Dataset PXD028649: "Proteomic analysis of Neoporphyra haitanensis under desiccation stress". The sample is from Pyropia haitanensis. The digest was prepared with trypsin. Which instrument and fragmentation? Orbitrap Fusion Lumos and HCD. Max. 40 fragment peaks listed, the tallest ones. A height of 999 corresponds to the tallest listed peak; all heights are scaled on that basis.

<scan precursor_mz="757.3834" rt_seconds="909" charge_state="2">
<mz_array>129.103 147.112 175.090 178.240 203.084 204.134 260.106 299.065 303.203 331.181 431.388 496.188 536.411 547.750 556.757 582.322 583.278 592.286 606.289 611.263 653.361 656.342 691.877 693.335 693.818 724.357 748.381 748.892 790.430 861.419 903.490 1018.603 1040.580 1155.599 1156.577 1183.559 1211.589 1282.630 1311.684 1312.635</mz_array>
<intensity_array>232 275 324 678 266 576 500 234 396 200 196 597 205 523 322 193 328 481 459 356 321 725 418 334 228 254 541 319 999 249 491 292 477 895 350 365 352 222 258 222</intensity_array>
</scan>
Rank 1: unassigned
Measured neutral mass: 1512.752 Da